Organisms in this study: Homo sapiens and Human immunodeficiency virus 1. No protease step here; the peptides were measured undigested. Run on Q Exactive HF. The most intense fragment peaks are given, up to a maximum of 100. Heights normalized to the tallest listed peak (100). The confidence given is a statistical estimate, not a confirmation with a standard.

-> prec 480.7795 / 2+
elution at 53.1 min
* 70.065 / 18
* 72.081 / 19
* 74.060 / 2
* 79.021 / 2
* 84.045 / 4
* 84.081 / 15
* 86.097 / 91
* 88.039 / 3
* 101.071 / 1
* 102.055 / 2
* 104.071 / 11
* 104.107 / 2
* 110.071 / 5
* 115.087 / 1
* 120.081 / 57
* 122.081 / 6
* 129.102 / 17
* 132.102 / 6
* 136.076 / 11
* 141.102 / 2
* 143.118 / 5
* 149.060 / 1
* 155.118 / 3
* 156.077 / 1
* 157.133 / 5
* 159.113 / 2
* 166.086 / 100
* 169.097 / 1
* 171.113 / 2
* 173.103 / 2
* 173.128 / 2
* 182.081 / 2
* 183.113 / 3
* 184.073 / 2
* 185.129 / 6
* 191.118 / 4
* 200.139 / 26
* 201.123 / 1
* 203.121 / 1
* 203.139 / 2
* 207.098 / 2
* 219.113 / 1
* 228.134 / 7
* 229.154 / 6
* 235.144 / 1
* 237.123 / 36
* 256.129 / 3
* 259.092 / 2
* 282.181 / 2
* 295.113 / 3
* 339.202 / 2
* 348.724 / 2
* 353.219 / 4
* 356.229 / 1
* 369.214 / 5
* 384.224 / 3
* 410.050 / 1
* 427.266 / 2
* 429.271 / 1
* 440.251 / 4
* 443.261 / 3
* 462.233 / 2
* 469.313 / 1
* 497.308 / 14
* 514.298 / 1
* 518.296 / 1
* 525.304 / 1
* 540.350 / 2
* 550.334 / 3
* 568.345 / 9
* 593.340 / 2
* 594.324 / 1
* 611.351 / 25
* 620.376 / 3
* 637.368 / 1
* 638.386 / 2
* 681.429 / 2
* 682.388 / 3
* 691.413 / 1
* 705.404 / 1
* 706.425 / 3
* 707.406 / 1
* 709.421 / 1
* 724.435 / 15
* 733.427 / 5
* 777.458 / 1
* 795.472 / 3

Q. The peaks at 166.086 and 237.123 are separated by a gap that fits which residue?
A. A difference of 71.037 is observed; it matches alanine (A), residue mass 71.037.

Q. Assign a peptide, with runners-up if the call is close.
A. NIKSPALAF, probability 0.99

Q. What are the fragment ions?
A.
ion	m/z
y1	166.086
immonium L/I	86.097
immonium F	120.081
y2	237.123
a2	200.139
b6	611.351
immonium P	70.065
b7	724.435
immonium K-17	84.081
b2	228.134
internal-AL	185.129
internal-SPAL	369.214
y7	733.427
internal-AL-28	157.133
internal-PALA	353.219
b8	795.472
internal-KSPA	384.224
b7-18	706.425
internal-SPA	256.129
b4	443.261
internal-PAL	282.181
b3-17	339.202
b6-18	593.340
internal-PA-28	141.102
internal-PA	169.097
b3	356.229
b7-17	707.406
b8-18	777.458
y2-18	219.113
y5	518.296
b6-17	594.324

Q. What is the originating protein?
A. KH domain-containing RNA-binding protein QKI (QKI, Q96PU8, Homo sapiens), residues 208 to 216.

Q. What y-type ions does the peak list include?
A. y1, y2, y5 and y7.

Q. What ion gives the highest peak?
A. That peak, m/z 166.086, is y1: the last residue (F), charge 1+.

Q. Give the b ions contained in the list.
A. b2, b3, b4, b6, b7 and b8.